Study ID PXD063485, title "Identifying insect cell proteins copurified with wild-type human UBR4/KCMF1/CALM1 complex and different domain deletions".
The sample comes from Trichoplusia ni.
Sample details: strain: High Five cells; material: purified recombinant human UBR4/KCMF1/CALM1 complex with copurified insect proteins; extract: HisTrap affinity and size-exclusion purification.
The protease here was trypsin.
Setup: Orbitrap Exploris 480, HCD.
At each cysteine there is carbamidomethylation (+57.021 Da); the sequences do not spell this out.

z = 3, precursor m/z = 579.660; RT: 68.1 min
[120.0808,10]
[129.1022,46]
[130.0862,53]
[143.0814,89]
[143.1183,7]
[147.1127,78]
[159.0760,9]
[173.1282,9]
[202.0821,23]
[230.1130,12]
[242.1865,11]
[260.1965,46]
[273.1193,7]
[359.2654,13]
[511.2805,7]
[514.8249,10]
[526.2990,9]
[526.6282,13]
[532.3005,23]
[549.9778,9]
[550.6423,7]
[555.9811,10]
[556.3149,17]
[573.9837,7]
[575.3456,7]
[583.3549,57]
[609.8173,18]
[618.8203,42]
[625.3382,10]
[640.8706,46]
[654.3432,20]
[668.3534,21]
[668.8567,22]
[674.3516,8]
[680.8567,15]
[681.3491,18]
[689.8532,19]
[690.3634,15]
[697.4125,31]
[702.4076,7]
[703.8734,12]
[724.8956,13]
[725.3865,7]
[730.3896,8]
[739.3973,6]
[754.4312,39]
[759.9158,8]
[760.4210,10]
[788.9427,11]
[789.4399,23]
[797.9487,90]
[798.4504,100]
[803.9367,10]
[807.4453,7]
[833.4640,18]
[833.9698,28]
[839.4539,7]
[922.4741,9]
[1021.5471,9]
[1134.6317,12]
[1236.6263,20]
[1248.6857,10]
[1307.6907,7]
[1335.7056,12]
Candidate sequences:
- AASNLDHARIISEVLK - very strong
PTMs: none
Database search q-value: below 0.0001
Protein match: Centrosome-associated zinc finger protein CP190 (LOC113503303, A0A7E5WJU0)
Location: 351-366
Neutral mass: 1735.958 Da
Order not fixed by the main ion series: A8-I11
Peak labels:
[120.0808,10] "n/a"
[129.1022,46] "y(1)-H2O"
[130.0862,53] "y(1)-NH3"
[143.0814,89] "b(2)"
[143.1183,7] "n/a"
[147.1127,78] "y(1)"
[159.0760,9] "internal AS"
[173.1282,9] "n/a"
[202.0821,23] "internal SN"
[230.1130,12] "b(3)"
[242.1865,11] "y(2)-H2O"
[260.1965,46] "y(2)"
[273.1193,7] "internal ASN"
[359.2654,13] "y(3)"
[511.2805,7] "n/a"
[514.8249,10] "y(9)++"
[526.2990,9] "n/a"
[526.6282,13] "n/a"
[532.3005,23] "y(14)+++"
[549.9778,9] "n/a"
[550.6423,7] "n/a"
[555.9811,10] "y(15)+++"
[556.3149,17] "y(15)+++ 13C"
[573.9837,7] "parent-NH3+++"
[575.3456,7] "y(5)"
[583.3549,57] "y(10)++"
[609.8173,18] "n/a"
[618.8203,42] "n/a"
[625.3382,10] "b(12)++"
[640.8706,46] "y(11)++"
[654.3432,20] "n/a"
[668.3534,21] "n/a"
[668.8567,22] "n/a"
[674.3516,8] "n/a"
[680.8567,15] "b(13)-H2O++"
[681.3491,18] "b(13)-NH3++"
[689.8532,19] "b(13)++"
[690.3634,15] "n/a"
[697.4125,31] "y(12)++"
[702.4076,7] "n/a"
[703.8734,12] "n/a"
[724.8956,13] "n/a"
[725.3865,7] "n/a"
[730.3896,8] "b(14)-H2O++"
[739.3973,6] "b(14)++"
[754.4312,39] "y(13)++"
[759.9158,8] "n/a"
[760.4210,10] "n/a"
[788.9427,11] "y(14)-H2O++"
[789.4399,23] "y(14)-NH3++"
[797.9487,90] "y(14)++"
[798.4504,100] "y(14)++ 13C"
[803.9367,10] "n/a"
[807.4453,7] "n/a"
[833.4640,18] "y(15)++"
[833.9698,28] "y(15)++ 13C"
[839.4539,7] "n/a"
[922.4741,9] "n/a"
[1021.5471,9] "n/a"
[1134.6317,12] "n/a"
[1236.6263,20] "n/a"
[1248.6857,10] "n/a"
[1307.6907,7] "n/a"
[1335.7056,12] "n/a"